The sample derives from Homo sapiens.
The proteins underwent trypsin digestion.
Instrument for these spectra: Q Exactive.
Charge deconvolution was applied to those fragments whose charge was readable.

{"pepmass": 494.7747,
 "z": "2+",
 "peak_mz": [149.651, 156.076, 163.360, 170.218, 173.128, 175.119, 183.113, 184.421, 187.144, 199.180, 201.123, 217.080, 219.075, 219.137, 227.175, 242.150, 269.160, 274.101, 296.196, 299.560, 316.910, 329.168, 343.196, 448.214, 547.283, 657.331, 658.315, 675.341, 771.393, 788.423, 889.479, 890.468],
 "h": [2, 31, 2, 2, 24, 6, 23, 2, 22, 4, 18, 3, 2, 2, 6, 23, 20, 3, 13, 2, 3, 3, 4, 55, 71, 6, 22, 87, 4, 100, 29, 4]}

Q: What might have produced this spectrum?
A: VTLQVSGER
Confidence in the match: 99%

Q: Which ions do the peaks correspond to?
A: 173.128: a2, 175.119: y1, 183.113: b2-H2O, 201.123: b2, 242.150: LQ internal, 274.101: SGE internal, 296.196: b3-H2O, 329.168: y6-H2O(2+), 343.196: TLQ internal, 448.214: y4, 547.283: y5, 657.331: y6-H2O, 658.315: y6-NH3, 675.341: y6, 771.393: y7-NH3, 788.423: y7, 889.479: y8

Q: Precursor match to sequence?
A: From the calculated m/z, 494.7747, an error of -0.1 ppm follows.

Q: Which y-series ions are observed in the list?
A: y1, y4, y5, y6, y7 and y8.